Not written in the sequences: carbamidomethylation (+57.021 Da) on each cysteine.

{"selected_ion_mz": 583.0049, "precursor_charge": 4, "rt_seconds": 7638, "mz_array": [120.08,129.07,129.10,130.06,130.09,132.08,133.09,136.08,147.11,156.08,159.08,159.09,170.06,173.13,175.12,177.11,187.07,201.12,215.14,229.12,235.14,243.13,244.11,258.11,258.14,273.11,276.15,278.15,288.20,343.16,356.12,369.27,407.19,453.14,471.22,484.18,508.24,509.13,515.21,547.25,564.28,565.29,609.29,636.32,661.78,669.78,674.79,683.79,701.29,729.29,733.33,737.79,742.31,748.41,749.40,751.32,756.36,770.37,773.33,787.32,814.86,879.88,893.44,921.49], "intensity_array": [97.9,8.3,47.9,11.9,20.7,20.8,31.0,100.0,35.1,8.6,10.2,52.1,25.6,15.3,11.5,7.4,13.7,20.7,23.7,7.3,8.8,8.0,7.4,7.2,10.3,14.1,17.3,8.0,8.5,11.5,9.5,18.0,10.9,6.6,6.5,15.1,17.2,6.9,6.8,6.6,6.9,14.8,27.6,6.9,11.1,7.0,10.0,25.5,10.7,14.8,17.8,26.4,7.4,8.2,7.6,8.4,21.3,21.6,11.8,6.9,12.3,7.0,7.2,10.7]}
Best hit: WGEAGAEYVVESTGVFTTMEK with a potassium ion in place of a proton (+37.956 Da) (unlocalised), probability 0.90
Neutral mass: 2327.990 Da
Ion assignments: F immonium = 120.08, internal AG = 129.07, y1-H2O = 129.10, y1-NH3 = 130.09, Y immonium = 136.08, y1 = 147.11, internal TG = 159.08, W immonium = 159.09, internal GE = 187.07, b2 = 244.11, internal GEA = 258.11, y2-H2O = 258.14, y2 = 276.15, y3 = 407.19, y4 = 508.24, y5 = 609.29, y12-H2O++ = 674.79, y12++ = 683.79, b7 = 701.29, y13++ = 733.33, y6 = 756.36, y14++ = 814.86

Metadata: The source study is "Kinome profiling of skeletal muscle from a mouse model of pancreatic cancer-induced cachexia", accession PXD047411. Origin (species): Mus musculus. Recorded for this sample: strain: C57BL/6J; material: quadriceps muscle; extract: multiplexed kinase inhibitor bead enrichment. Digested with trypsin. Note that the data were acquired on Q Exactive HF with HCD fragmentation.